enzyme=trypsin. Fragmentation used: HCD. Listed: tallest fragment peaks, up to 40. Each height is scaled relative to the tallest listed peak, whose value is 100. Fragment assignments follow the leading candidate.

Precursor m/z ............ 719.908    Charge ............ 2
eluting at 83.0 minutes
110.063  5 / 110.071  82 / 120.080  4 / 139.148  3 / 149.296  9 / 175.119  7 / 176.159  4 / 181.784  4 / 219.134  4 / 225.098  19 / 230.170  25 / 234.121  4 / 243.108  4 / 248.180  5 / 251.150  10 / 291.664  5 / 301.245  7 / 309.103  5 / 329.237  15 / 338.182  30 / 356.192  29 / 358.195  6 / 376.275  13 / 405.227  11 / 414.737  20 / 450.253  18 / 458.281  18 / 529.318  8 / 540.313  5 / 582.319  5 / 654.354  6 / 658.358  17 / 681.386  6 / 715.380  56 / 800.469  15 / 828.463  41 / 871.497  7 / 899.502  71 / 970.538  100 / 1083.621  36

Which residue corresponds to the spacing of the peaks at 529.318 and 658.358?
With a residue mass of 129.043, glutamate (E) matches the gap of 129.040.

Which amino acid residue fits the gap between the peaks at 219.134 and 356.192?
The spacing of 137.058 matches histidine (H), whose residue mass is 137.059.

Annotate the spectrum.
y2 +SL: 219.134
y3 +H: 356.192
y5 +AL: 540.313
b1 +(+229.16)-V: 329.237
b2 +E: 458.281
b3 +A: 529.318
b4 +E: 658.358
b5 +G: 715.380
b6 +L: 828.463
b7 +A: 899.502
b8 +A: 970.538
b9 +L: 1083.621
b11^2 +HS: 654.354
y3-H2O: 338.182
a1: 301.245
a6: 800.469
internal HS: 225.098
internal LH: 251.150
imm(H): 110.071
cleaved tag: 230.170

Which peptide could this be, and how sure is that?
(+229.16)-VEAEGLAALHSL - 0.99

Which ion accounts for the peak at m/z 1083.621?
Ion: b9. m/z: 1083.621. Corresponds to the first 9 residues (VEAEGLAAL), charge 1+.

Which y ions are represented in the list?
y2, y3 and y5.

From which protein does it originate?
MMS19 nucleotide excision repair protein homolog (MMS19, Q96T76, Homo sapiens), residues 317 to 328 (other genes whose proteins hold it: 1).

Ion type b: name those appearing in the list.
b1, b2, b3, b4, b5, b6, b7, b8, b9 and b11.